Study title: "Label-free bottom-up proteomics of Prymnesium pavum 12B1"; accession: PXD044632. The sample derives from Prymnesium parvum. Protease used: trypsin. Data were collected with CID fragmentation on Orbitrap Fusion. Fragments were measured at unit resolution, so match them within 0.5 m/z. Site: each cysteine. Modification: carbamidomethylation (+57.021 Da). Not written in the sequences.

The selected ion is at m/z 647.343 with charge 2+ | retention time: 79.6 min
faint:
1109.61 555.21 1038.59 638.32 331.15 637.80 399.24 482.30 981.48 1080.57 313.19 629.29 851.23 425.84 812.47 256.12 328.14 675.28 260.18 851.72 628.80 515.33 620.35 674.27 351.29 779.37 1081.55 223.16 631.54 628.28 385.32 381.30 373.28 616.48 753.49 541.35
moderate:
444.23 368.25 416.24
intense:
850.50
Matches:
- ALAGMPSALTYAK, confident, 99%
Chemical formula: C58H96N14O17S; Backbone bonds with an ion: 6 of 12
Fragment annotation: 256.12 b3, 313.19 b4, 368.25 y7-H2O(2+), 416.24 a5, 425.84 y8(2+), 444.23 b5, 482.30 y4, 541.35 b6, 555.21 y11(2+), 638.32 parent-H2O(2+), 812.47 b9, 850.50 y8, 981.48 y9, 1038.59 y10, 1109.61 y11